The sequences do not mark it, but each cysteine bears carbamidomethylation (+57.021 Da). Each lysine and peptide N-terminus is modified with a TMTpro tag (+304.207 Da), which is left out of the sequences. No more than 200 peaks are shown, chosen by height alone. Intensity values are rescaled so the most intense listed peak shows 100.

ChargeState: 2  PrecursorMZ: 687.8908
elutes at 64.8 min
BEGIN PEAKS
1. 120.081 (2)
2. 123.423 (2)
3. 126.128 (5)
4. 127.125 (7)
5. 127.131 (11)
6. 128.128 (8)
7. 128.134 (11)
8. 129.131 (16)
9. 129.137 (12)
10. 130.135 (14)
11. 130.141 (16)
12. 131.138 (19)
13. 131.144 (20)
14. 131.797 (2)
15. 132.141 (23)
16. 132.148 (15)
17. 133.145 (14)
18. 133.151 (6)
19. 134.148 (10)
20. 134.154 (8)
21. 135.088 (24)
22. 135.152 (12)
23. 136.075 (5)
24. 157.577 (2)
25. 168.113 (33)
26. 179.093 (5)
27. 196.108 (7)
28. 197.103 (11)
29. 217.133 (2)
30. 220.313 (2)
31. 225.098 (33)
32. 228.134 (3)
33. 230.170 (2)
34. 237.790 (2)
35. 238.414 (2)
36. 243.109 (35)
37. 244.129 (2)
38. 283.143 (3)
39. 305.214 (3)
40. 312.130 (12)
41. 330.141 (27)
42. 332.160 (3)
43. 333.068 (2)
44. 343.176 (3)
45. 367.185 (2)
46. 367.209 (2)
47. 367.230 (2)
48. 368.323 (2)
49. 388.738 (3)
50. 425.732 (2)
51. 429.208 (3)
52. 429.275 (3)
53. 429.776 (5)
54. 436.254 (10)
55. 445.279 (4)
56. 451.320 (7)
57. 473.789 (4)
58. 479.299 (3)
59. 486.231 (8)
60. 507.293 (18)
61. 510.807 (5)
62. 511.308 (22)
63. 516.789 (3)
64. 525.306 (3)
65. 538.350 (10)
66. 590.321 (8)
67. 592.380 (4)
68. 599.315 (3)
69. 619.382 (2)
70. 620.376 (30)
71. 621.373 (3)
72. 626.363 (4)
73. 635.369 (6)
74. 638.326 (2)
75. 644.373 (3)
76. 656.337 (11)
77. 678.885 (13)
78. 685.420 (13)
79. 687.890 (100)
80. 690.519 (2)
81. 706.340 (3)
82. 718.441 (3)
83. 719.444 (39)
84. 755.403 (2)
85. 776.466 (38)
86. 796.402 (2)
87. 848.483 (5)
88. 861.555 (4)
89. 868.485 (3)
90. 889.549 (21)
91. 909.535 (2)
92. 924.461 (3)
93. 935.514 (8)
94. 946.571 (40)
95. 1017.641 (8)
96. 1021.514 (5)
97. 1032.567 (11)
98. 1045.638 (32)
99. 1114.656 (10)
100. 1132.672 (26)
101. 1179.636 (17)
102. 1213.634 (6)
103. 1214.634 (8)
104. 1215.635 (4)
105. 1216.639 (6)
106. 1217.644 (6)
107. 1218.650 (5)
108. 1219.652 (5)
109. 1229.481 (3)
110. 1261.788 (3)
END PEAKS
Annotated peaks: precursor^2 (687.89); b7 (946.57); b4 (719.44); b5 (776.47); y2 (243.11); y2-H2O (225.10); b8 (1045.64); b3 (620.38); y3 (330.14); b9 (1132.67); reporter ion (132.14); b6 (889.55); reporter ion (131.14); reporter ion (131.14); b2 (507.29); reporter ion (129.13); reporter ion (130.14); reporter ion (132.15); reporter ion (130.14); reporter ion (133.15); precursor-H2O^2 (678.89); y3-H2O (312.13); reporter ion (129.14); reporter ion (135.15); reporter ion (128.13); y7 (656.34); reporter ion (127.13); b1 (436.25); b9-H2O (1114.66); reporter ion (134.15); reporter ion (134.15); reporter ion (128.13); y5 (486.23); a8 (1017.64); reporter ion (127.13); reporter ion (133.15); b10^2 (635.37); reporter ion (126.13); a3 (592.38); a6 (861.56); b10-H2O^2 (626.36); y4 (429.21); y6 (599.32); a2 (479.30); y9 (868.49); internal GLG (228.13); cleaved tag (305.21); y7-H2O (638.33); y8 (755.40); internal GVS (244.13)
Best hit: MALVGLGVSHS
Match probability: 0.99
Runners-up: -
Molecular formula: C54[13C]7H104N14[15N]2O17S
Calculated mass: 1373.7662 Da
Matched intensity: 70%
Cleavages seen: 10 of 10
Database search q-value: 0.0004
Species: Mus musculus
Precursor neutral mass: 1373.767 Da
Peptide ends: one end was not made by the enzyme
Residues whose order the peaks leave open: none

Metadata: Species: Mus musculus. Sample conditions: extract: streptavidin-enriched biotinylated proteins; fraction: fraction 9. Protein cleavage by trypsin. The method of fragmentation was HCD.